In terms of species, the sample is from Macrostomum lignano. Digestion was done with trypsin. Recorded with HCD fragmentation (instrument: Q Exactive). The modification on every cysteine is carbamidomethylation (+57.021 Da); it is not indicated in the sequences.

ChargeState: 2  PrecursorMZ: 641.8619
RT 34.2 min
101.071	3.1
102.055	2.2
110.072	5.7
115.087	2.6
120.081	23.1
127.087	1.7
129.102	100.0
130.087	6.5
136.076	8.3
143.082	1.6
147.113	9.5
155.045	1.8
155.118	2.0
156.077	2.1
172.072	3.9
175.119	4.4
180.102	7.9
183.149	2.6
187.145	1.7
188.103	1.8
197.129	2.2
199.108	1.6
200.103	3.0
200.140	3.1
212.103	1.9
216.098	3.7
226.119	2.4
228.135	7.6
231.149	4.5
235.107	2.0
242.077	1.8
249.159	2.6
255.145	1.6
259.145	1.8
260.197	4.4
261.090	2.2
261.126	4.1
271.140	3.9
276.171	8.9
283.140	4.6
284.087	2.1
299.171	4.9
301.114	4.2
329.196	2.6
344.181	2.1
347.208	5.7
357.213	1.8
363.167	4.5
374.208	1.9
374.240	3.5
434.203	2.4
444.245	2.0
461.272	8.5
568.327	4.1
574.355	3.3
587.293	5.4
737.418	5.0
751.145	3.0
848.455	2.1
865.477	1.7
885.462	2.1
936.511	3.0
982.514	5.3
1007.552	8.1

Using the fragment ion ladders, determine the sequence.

The neutral mass of the precursor (m/z 641.8619, 2+) is 1281.709 Da.

The y series goes from the C-terminus, and its starting value is water plus a proton (19.018):
y1 147.113: +128.095 = K
y2 260.197: +113.084 = L/I
y3 374.240: +114.043 = N
y4 461.272: +87.032 = S
y5 574.355: +113.083 = L/I
y6 737.418: +163.063 = Y
y7 865.477: +128.059 = Q
y8 936.511: +71.034 = A
y9 1007.552: +71.041 = A
Taking the last y ion from MH+ leaves 275.16 = a gap consistent with F + K

b ions in order from the N-terminus, measured from a proton (1.007):
b2 276.171: +275.164 = a gap consistent with F + K
b3 347.208: +71.037 = A

Putting the steps together: <275.164>AAQYLSNLK. This is not a full sequence. Any L could be I.

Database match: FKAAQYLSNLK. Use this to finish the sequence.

FK accounts for the 275.164 gap (calc. 275.163).
Its calculated mass is 1281.708 Da, and the precursor gives 1281.709.

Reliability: 99%
Peak identities: 101.07 -> immonium Q, 120.08 -> immonium F, 129.10 -> y1-H2O, 130.09 -> y1-NH3, 136.08 -> immonium Y, 147.11 -> y1, 259.15 -> b2-NH3, 260.20 -> y2, 271.14 -> int(AAQ), 276.17 -> b2, 329.20 -> b3-H2O, 347.21 -> b3, 357.21 -> y3-NH3, 363.17 -> int(AQY), 374.24 -> y3, 434.20 -> int(AAQY), 444.25 -> y4-NH3, 461.27 -> y4, 568.33 -> y10^2, 574.36 -> y5, 737.42 -> y6, 848.46 -> y7-NH3, 865.48 -> y7, 936.51 -> y8, 1007.55 -> y9